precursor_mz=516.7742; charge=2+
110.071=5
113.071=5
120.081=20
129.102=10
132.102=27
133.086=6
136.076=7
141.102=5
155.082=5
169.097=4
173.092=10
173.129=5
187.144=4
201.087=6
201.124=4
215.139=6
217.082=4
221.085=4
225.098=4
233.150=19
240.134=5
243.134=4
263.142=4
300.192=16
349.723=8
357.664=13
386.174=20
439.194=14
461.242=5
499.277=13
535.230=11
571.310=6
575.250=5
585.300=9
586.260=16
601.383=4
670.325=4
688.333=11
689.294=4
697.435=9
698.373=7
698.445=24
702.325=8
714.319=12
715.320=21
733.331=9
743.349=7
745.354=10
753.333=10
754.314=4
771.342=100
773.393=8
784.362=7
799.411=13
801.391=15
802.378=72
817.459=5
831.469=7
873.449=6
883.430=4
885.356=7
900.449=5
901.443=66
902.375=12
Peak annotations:
802.378 b_8
901.443 b_9
132.102 y_1
688.333 b_6
745.354 b_7
784.362 b_8-18
873.449 a_9
240.134 b_2-18
575.250 b_5
670.325 b_6-18
883.430 b_9-18
Sequences that fit:
1) KEEMGIGGVL (prob. 0.99)
Modified residues: none
Formula: C44H77N11O15S
Monoisotopic mass: 1031.5321 Da
From protein: ATP-citrate synthase (ACLY, P53396)
Protein positions: 864-873
Neutral mass: 1031.534 Da
Likely interfering peptide: AEEKLPMTL/2 at m/z 516.28, with b_2 201.087, y_2 233.150, y_4 461.242, b_5 571.310, y_7 831.469, b_8 900.449

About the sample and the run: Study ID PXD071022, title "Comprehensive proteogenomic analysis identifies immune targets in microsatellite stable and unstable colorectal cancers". Origin (species): Homo sapiens. Conditions of this sample: material: primary tumor tissue (colon); clinical group: colorectal adenocarcinoma; extract: HLA class I peptides (W6/32 immunoprecipitation). The samples were not digested with a protease. Tandem mass spectra were obtained on Orbitrap Ascend.